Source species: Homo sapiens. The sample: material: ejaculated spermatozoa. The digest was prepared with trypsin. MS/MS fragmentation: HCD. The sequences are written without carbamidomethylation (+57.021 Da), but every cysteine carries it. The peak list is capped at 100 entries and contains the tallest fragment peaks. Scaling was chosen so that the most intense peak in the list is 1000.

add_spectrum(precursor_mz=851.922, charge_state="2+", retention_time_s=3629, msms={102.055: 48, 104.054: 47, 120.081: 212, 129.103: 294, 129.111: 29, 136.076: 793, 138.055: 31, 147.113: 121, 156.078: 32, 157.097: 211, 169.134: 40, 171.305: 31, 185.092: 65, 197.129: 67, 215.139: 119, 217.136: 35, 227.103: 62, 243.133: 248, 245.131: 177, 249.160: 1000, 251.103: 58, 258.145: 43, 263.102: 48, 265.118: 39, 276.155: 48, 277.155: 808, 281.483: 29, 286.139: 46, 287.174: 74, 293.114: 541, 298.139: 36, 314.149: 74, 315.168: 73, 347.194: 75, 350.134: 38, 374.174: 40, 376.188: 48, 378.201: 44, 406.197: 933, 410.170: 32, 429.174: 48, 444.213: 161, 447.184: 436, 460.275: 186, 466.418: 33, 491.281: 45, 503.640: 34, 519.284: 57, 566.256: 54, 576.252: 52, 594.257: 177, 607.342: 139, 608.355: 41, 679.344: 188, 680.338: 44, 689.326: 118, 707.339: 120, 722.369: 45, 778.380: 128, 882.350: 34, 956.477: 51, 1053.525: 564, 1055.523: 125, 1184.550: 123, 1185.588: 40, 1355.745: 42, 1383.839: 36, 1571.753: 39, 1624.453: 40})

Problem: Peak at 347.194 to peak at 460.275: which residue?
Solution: The spacing of 113.081 matches leucine or isoleucine (L/I), whose residue mass is 113.084.

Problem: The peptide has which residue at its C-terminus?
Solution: Lysine, K.

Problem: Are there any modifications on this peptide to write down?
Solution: No reportable modification.

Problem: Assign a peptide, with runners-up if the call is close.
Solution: IYELMPSFDFLAEK
Assignment confidence: firm

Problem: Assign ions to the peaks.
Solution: {"102.055": "imm(E)", "104.054": "imm(M)", "120.081": "imm(F)", "129.103": "y_1-H2O", "136.076": "imm(Y)", "147.113": "y_1", "157.097": "int(PS-CO)", "185.092": "int(PS)", "215.139": "int(EL-CO)", "217.136": "int(LM-CO)", "243.133": "int(EL)", "245.131": "int(LM)", "249.160": "a_2", "258.145": "y_2-H2O", "263.102": "int(FD)", "265.118": "int(YE-CO)", "276.155": "y_2", "277.155": "b_2", "293.114": "int(YE)", "347.194": "y_3", "350.134": "int(SFD)", "374.174": "int(ELM)", "376.188": "int(DFL)", "378.201": "a_3", "406.197": "b_3", "410.170": "int(FDF)", "447.184": "int(PSFD)", "460.275": "y_4", "519.284": "b_4", "594.257": "int(PSFDF)", "607.342": "y_5", "707.339": "int(PSFDFL)", "722.369": "y_6", "956.477": "y_8", "1053.525": "y_9", "1184.550": "y_10", "1571.753": "y_13-H2O"}

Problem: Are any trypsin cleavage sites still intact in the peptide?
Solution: No missed sites.